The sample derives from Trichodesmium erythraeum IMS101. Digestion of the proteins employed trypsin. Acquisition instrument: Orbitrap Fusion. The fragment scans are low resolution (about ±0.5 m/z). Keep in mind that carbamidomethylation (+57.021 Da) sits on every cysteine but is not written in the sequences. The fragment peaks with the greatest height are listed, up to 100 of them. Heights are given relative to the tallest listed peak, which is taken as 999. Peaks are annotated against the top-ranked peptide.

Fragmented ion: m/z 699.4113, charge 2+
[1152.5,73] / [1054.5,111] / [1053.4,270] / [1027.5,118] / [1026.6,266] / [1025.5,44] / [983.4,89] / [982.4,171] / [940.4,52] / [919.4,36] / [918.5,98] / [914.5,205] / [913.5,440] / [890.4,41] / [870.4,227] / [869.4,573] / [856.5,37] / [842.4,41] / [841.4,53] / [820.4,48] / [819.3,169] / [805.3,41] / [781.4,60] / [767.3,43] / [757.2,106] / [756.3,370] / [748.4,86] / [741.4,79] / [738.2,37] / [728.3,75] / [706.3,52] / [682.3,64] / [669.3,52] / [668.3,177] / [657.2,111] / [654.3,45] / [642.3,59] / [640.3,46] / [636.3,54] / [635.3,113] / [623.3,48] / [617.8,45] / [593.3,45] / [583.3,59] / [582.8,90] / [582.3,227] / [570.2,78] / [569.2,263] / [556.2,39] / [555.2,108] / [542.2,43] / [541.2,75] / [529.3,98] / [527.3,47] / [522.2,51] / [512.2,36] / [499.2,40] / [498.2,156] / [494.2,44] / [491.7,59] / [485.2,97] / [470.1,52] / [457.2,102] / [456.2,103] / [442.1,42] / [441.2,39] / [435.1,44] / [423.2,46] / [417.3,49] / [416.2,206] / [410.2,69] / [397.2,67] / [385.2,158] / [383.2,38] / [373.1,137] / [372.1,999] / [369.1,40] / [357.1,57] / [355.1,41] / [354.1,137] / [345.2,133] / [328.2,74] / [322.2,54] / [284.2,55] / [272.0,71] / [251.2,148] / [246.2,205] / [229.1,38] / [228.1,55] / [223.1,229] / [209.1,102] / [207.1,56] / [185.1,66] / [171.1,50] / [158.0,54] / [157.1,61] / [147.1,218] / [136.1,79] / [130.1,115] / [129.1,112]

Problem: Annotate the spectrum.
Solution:
b3	372.1
b8	869.4
y9	913.5
b7	756.3
b10	1053.4
y10	1026.6
y11++	582.3
b8 isotope	870.4
y1	147.1
y4	416.2
y2	246.2
y9 isotope	914.5
b9	982.4
b3-H2O	354.1
b3 isotope	373.1
y3	345.2
y10 isotope	1027.5
y1-H2O	129.1
b10 isotope	1054.5
b6	657.2
b7 isotope	757.2
y5	529.3
b4	485.2
b9 isotope	983.4
y7	741.4
a7	728.3
y3-NH3	328.2
b11	1152.5
y6	642.3
a2	207.1
y2-H2O	228.1
a8	841.4
y4 isotope	417.3
a10	1025.5
b5	542.2
b3-H2O isotope	355.1
y8	856.5
b7-H2O	738.2
y5-NH3	512.2

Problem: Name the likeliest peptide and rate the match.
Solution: YAHIGDVIIAVVK
Est. probability: 0.99

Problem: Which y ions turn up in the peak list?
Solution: y1, y2, y3, y4, y5, y6, y7, y8, y9, y10 and y11.

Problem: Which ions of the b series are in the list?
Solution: b3, b4, b5, b6, b7, b8, b9, b10 and b11.

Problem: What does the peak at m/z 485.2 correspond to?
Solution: For m/z 485.2, the assignment is b4: the first 4 residues (YAHI), charge 1+.

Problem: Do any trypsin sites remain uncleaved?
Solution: None present.